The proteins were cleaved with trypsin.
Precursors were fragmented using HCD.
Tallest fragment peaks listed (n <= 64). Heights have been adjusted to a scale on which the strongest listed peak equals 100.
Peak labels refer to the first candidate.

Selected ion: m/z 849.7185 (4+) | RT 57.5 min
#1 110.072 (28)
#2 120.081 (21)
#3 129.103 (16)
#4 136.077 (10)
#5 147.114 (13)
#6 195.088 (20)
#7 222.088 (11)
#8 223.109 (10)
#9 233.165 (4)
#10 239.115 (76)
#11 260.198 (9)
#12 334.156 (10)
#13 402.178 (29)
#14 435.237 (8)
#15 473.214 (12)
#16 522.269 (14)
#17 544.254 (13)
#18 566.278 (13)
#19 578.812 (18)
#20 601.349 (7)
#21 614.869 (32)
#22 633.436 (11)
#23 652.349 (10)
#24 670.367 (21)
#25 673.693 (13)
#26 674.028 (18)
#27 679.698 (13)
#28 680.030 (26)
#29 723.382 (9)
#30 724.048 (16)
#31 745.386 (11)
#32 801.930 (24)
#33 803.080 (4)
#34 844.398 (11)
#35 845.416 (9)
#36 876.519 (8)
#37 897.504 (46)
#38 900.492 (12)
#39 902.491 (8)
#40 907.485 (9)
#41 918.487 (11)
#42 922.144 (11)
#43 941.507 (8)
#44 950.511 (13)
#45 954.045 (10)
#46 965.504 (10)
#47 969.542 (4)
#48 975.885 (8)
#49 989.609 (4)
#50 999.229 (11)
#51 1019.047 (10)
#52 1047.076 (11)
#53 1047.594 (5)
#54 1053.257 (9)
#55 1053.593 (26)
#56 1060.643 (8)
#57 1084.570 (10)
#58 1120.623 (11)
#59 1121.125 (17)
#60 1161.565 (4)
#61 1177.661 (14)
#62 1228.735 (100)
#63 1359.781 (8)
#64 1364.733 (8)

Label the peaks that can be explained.
110.072  imm(H)
120.081  imm(F)
129.103  y1-H2O
136.077  imm(Y)
147.114  y1
239.115  b2
260.198  y2
334.156  int FW
402.178  b3
435.237  b12+++
473.214  b4
522.269  b10++
544.254  b5
566.278  int PLSHM
578.812  b11++
614.869  y11++
633.436  y5
652.349  b12++
679.698  b18+++
680.030  b18+++ isotope
723.382  b19+++
745.386  b13++
801.930  b14++
803.080  b22+++
844.398  b8
876.519  y7
897.504  y16++
941.507  b17-H2O++
950.511  b17++
954.045  y17++
989.609  y8
1019.047  b18++
1047.076  y18++
1053.257  y28+++
1053.593  y28+++ isotope
1060.643  y9
1084.570  b19++
1120.623  y19++
1121.125  y19++ isotope
1228.735  y11
1359.781  y12

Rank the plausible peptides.
THYAAGKDAKIFWIPLSHMPAALQDFLLLK
Confidence: confident, 99%

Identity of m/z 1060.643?
The peak at m/z 1060.643 is assigned to y9, which represents the last 9 residues (ALQDFLLLK), charge 1+.

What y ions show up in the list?
y1, y2, y5, y7, y8, y9, y11, y12, y16, y17, y18, y19 and y28.

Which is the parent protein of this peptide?
Dehydrogenase/reductase SDR family member 9 (DHRS9, Q9BPW9), residues 279 to 308.